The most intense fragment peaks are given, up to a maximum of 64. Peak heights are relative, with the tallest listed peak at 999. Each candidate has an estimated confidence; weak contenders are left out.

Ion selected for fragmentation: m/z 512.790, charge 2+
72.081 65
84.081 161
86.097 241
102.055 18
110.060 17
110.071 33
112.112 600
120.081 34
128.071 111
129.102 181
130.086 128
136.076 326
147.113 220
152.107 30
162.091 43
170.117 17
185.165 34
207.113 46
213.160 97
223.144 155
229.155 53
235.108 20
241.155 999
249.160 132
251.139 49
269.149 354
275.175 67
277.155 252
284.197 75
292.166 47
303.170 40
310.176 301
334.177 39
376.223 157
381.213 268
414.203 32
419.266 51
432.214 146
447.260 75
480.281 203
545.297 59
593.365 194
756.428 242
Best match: (+26.02)-ELYLVAYK
Estimated probability: 0.85
Other possibilities: something else, 0.15
Theoretical neutral mass: 1023.5641 Da
Explained intensity: 82%
Backbone bonds with an ion: 6 of 7
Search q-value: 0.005
Order not fixed by the main ion series: E1-L2
Assigned peaks: 241.155 is a2; 269.149 is b2; 136.076 is immonium Y; 310.176 is y2; 381.213 is y3; 277.155 is int(LY); 756.428 is y6; 86.097 is immonium L/I; 147.113 is y1; 480.281 is y4; 593.365 is y5; 129.102 is y1-H2O; 84.081 is immonium K-NH3; 376.223 is int(YLV); 432.214 is b3; 249.160 is int(LY-CO); 130.086 is y1-NH3; 128.071 is a1; 213.160 is int(LV); 284.197 is int(LVA); 447.260 is int(YLVA); 72.081 is immonium V; 545.297 is b4; 251.139 is b2-H2O; 292.166 is y2-H2O; 207.113 is int(AY-CO); 334.177 is int(VAY); 185.165 is int(LV-CO); 414.203 is b3-H2O; 235.108 is int(AY); 102.055 is immonium E

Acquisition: This one is from Rattus norvegicus. Sample conditions: method: nanoLC-MS/MS, data-dependent acquisition, label-free. Enzymatic digestion was performed using trypsin.